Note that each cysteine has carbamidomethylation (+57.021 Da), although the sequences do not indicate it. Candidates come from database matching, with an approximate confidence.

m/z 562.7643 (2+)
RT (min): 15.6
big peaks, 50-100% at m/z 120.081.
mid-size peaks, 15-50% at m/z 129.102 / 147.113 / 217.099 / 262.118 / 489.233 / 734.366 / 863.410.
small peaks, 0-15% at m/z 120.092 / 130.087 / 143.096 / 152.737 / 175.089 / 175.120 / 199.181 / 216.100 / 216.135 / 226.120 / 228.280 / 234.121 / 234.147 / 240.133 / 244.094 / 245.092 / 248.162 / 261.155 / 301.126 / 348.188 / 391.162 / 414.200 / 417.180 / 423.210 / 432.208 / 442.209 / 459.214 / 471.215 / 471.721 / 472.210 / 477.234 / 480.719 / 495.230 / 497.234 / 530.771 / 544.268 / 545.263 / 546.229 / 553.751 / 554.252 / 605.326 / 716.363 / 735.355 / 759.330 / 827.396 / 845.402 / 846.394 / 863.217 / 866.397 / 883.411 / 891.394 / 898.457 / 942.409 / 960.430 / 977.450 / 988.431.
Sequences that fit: {"FNEEKENSK": 0.99}
PTMs: none
Monoisotopic mass: 1123.5146 Da
Precursor error: -0.5 ppm
Share of listed intensity explained: 72%
Bond coverage: 8 of 8
Organism: Bombyx mori
Stretches of unproven order: none
Peak annotations:
120.081 Imm-F
129.102 y_1-H2O
489.233 y_8(2+)
863.410 y_7
147.113 y_1
262.118 b_2
734.366 y_6
977.450 y_8
477.234 y_4
605.326 y_5
130.087 y_1-NH3
960.430 y_8-NH3
245.092 b_2-NH3
348.188 y_3
234.147 y_2
845.402 y_7-H2O
554.252 prec-NH3(2+)
244.094 internal NE
480.719 y_8-NH3(2+)
459.214 y_4-H2O
234.121 a_2
846.394 y_7-NH3
216.100 internal NE-CO
759.330 b_6-H2O
891.394 b_7
432.208 y_7(2+)
216.135 y_2-H2O
423.210 y_7-H2O(2+)
716.363 y_6-H2O
391.162 b_3
553.751 prec-H2O(2+)

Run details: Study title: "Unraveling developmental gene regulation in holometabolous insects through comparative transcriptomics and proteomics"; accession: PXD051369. Material from Bombyx mori was analysed. Sample conditions: material: whole animal; time: pupa, day 3 post-pupation; stage: pupa. Proteins were cut into peptides with trypsin. The spectra come from Orbitrap Exploris 480, and fragmentation was by HCD.